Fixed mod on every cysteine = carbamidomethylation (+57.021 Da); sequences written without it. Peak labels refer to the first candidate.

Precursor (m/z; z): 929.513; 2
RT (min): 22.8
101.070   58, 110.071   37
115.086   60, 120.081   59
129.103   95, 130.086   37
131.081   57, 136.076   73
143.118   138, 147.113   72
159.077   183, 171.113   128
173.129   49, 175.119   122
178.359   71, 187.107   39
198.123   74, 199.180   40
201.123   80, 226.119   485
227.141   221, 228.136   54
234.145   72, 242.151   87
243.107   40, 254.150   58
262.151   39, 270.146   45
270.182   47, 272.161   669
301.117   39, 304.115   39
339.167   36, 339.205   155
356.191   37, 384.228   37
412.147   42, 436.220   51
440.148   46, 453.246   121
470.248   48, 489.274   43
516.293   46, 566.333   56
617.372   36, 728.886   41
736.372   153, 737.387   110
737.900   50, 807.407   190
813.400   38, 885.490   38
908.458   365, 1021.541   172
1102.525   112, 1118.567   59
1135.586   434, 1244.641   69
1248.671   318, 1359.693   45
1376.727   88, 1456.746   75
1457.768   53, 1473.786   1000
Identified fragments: 101.070 -> imm. Q, 131.081 -> a2, 136.076 -> imm. Y, 159.077 -> b2, 175.119 -> y1, 198.123 -> int PQ-28, 226.119 -> int PQ, 228.136 -> int IN, 242.151 -> int QI, 254.150 -> b3-18, 272.161 -> b3, 339.205 -> int LPQ, 356.191 -> int QIN, 453.246 -> int PQIN, 516.293 -> y4, 566.333 -> int PQINL, 728.886 -> y13-17(2+), 736.372 -> y6, 737.387 -> y13(2+), 807.407 -> y7, 908.458 -> y8, 1021.541 -> y9, 1118.567 -> y10-17, 1135.586 -> y10, 1248.671 -> y11, 1359.693 -> y12-17, 1376.727 -> y12, 1456.746 -> y13-17, 1473.786 -> y13
Candidates:
  SALLPQINLTAGYNINR - 99%
Formula: C82H136N24O25
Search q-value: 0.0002
Protein match: Outer membrane protein TolC (tolC, Q9K2Y1)
Protein positions: 58-74
Organism: Vibrio cholerae
Precursor neutral mass: 1857.011 Da

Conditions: The sample derives from Vibrio cholerae O1 biovar El Tor str. N16961. Recorded for this sample: strain: N16961; material: membrane fraction; fraction: gel band 10. Enzyme used for proteolysis: trypsin. Spectra were acquired on Orbitrap Fusion Lumos.